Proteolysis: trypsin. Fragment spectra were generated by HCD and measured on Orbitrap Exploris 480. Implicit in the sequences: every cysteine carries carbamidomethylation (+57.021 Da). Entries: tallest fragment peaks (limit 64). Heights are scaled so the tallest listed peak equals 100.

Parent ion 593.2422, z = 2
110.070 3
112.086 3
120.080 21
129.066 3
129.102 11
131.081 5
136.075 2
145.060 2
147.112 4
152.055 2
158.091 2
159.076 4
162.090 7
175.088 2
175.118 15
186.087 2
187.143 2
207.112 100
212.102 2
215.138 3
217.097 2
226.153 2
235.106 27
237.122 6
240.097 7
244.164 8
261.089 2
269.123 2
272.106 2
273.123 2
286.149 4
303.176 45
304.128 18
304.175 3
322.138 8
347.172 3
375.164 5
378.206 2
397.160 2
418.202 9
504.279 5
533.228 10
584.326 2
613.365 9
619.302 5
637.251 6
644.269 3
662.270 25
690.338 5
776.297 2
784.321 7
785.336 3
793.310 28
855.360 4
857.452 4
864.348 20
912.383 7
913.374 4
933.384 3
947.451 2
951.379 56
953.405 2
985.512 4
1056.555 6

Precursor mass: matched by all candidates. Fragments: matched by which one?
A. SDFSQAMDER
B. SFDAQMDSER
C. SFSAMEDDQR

C, i.e. SFSAMEDDQR. b and y ions matched to peaks: 2 for A, 4 for B and 11 for C.

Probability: 99%
Assigned peaks: R-NH3 immonium at 112.086, F immonium at 120.080, int(SA-CO) at 131.081, y(1)-NH3 at 158.091, int(SA) at 159.076, y(1) at 175.118, a(2) at 207.112, b(2)-H2O at 217.097, b(2) at 235.106, int(ME) at 261.089, y(2)-NH3 at 286.149, y(2) at 303.176, b(3)-H2O at 304.128, b(3) at 322.138, b(4)-H2O at 375.164, y(6)++ at 397.160, y(3) at 418.202, y(4) at 533.228, y(5) at 662.270, y(6) at 793.310, y(7) at 864.348, y(8) at 951.379